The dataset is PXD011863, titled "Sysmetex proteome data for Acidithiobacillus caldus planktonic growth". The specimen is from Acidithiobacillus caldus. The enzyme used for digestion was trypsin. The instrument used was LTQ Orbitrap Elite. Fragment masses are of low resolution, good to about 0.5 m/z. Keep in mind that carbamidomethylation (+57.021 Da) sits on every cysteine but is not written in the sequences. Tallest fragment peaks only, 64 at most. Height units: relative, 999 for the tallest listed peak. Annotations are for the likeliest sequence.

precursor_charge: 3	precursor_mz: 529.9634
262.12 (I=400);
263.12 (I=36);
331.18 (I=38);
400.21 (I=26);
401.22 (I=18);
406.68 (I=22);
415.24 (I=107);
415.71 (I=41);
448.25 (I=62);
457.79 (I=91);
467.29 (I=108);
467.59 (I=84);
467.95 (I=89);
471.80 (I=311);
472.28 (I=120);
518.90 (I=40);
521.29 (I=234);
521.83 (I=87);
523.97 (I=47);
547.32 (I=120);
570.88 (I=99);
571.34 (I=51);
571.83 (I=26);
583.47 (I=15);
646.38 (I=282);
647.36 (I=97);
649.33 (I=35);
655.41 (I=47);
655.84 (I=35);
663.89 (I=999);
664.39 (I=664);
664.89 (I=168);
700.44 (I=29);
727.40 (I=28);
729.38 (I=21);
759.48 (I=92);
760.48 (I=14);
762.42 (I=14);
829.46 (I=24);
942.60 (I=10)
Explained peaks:
  262.12 y(2) +SR
  448.25 y(4) +AD
  547.32 y(5) +V
  646.38 y(6) +V
  759.48 y(7) +I
  829.46 b(6)
  415.24 b(6)++
  942.60 b(7) +I
  471.80 b(7)++
  570.88 b(9)++ +VV
  663.89 b(11)++ +AD
  521.29 b(8)++ or y(9)-H2O++
  523.97 p-H2O+++
  647.36 y(6) 13C
  760.48 y(7) 13C
Match: KRPFYHIVVADSR
Reliability: 90%
Also possible: none close
Modified residues: none; Chemical formula: C73H114N22O18; Precursor error: +0.1 ppm; Backbone bonds with an ion: 5 of 12; Source protein: Small ribosomal subunit protein bS16 (rpsP, A0A1E7YRU7); Protein positions: 13-25; Taxon: Acidithiobacillus caldus